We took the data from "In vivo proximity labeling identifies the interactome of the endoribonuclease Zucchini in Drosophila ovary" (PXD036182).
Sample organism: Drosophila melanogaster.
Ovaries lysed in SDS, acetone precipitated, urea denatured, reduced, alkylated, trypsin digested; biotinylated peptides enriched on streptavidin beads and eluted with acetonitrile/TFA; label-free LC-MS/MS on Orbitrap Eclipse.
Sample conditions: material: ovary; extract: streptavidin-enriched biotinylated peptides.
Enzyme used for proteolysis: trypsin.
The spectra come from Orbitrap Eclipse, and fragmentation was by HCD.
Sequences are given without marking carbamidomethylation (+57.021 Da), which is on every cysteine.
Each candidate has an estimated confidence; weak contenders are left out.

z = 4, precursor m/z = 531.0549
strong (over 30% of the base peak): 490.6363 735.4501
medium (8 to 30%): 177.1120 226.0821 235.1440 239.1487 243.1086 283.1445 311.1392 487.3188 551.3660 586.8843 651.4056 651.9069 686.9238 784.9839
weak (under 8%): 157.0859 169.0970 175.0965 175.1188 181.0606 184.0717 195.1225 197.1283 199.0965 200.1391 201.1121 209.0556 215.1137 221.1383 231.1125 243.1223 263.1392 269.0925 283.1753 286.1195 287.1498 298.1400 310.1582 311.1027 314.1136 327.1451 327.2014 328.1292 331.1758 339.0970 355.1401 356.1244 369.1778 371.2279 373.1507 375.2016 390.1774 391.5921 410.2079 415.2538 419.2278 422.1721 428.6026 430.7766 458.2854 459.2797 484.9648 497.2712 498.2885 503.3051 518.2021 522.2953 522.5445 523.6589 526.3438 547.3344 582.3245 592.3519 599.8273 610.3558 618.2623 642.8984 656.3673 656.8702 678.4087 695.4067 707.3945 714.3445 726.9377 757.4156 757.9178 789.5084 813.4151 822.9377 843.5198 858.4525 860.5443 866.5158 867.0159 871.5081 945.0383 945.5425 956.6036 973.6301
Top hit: NQFYVPAEAKLAFVVRIR - 0.99
Elemental formula: C100H157N27O24; Theoretical neutral mass: 2120.1895 Da; Matched intensity: 68%; Bond coverage: 12 of 17; Protein match: Large ribosomal subunit protein uL30 (RpL7, P32100); Position in protein: 82-99; Organism: Drosophila melanogaster; Precursor neutral mass: 2120.190 Da
Annotation: int. PA 169.0970; y1 175.1188; int. VP 197.1283; int. AK 200.1391; a2 215.1137; b2-NH3 226.0821; int. YV-CO 235.1440; b2 243.1086; int. YV 263.1392; int. FY-CO 283.1445; int. PAE 298.1400; int. FY 311.1392; int. PAEA 369.1778; b3-NH3 373.1507; b3 390.1774; y10+++ 391.5921; int. FYV 410.2079; y7++ 430.7766; y12+++ 458.2854; y8++ 487.3188; y13+++ 490.6363; int. PAEAK 497.2712; y14+++ 523.6589; y4-NH3 526.3438; y9++ 551.3660; y10++ 586.8843; int. PAEAKL 610.3558; y11-NH3++ 642.8984; y11++ 651.4056; y11++ 13C 651.9069; y12-NH3++ 678.4087; y12++ 686.9238; y13-NH3++ 726.9377; y13++ 735.4501; y14++ 784.9839; y6 789.5084; y7-NH3 843.5198; y7 860.5443; y15++ 866.5158; y15++ 13C 867.0159; y8-NH3 956.6036; y8 973.6301
Likely co-fragmented peptide: NKEPLIQIAMTTLGSKIVNKCHR/5 at m/z 531.10, with b5 582.3245; b6 695.4067; y5 714.3445; y6 813.4151